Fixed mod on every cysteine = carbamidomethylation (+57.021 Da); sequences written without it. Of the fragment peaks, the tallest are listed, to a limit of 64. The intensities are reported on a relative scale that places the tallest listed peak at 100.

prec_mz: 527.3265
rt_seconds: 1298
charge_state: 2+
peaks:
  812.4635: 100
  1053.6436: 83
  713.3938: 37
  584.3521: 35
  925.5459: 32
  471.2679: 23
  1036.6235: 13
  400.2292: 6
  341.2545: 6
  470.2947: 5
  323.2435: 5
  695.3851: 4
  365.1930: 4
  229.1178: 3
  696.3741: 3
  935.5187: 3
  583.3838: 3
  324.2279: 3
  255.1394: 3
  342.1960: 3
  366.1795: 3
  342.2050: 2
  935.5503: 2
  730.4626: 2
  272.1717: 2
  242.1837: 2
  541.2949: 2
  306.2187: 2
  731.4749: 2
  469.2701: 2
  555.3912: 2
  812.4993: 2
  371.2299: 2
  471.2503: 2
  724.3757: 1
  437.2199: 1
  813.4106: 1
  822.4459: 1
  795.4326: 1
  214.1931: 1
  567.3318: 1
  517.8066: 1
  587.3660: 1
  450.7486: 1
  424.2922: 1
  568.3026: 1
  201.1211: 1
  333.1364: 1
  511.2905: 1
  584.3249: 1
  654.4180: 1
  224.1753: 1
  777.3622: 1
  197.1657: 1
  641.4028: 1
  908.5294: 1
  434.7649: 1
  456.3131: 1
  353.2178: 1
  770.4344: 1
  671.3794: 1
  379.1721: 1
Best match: KIVEIAQPR
Confidence in the match: confident, 99%
Modified residues: none | Theoretical neutral mass: 1052.6342 Da | Error: +4.0 ppm | Intensity explained: 83% | Bonds covered: 7 of 8 | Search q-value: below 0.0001 | Taxon: Caulobacter vibrioides | Observed mass: 1052.638 Da | Order not shown by the fragments: P8-R9
Peak identities:
- y7, 812.4635
- precursor, 1053.6436
- y6, 713.3938
- y5, 584.3521
- y8, 925.5459
- y4, 471.2679
- y3, 400.2292
- b3, 341.2545
- b4, 470.2947
- b3-H2O, 323.2435
- y6-H2O, 695.3851
- internal VE, 229.1178
- y6-NH3, 696.3741
- b5, 583.3838
- b3-NH3, 324.2279
- internal IVE, 342.2050
- y2, 272.1717
- b2, 242.1837
- y7-NH3, 795.4326
- a2, 214.1931
- internal VE-CO, 201.1211
- b6, 654.4180
- b2-H2O, 224.1753

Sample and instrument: Source organism: Caulobacter vibrioides NA1000. The sample: strain: NA1000; material: whole cells. Proteins were cut into peptides with trypsin. The peptides were measured on timsTOF Pro.